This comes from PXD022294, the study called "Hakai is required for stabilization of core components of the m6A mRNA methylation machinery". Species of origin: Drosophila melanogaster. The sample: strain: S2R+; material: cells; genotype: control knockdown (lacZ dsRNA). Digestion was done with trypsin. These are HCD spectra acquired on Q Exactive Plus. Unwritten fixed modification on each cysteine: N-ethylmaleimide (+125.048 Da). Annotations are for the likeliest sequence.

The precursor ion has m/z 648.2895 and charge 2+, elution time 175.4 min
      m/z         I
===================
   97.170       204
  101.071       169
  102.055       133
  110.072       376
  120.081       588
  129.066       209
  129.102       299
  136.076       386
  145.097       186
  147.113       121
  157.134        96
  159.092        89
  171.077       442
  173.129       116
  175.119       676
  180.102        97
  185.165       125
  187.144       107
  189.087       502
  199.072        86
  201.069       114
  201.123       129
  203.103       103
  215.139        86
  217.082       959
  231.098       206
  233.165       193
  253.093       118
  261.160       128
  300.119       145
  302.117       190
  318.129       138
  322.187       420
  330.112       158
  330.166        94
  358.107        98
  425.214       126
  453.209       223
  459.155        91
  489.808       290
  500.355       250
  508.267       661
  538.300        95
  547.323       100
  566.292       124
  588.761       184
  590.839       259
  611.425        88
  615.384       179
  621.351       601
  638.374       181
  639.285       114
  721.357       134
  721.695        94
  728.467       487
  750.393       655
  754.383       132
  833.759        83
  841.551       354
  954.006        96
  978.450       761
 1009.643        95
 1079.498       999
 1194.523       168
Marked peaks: 175.119 [y1], 322.187 [y2], 508.267 [y3], 621.351 [y4], 750.393 [y5], 978.450 [y6], 1079.498 [y7], 1194.523 [y8], 217.082 [b2], 318.129 [b3], 588.761 [y8-H2O^2], 199.072 [b2-H2O], 300.119 [b3-H2O], 189.087 [a2], 639.285 [p-H2O^2], 302.117 [int(TC-CO)], 330.112 [int(TC)], 358.107 [int(CE)], 459.155 [int(TCE)], 102.055 [immonium E], 120.081 [immonium F], 159.092 [immonium W]
ID: TDTCELWFR
Probability correct: 0.99
PTMs: only the fixed ones; Elemental formula: C58H82N14O18S; Precursor mass error: -0.6 ppm; Explained intensity: 53%; Cleavages seen: 8 of 8; Organism: Drosophila melanogaster; Observed mass: 1294.564 Da; Residues whose order the peaks leave open: none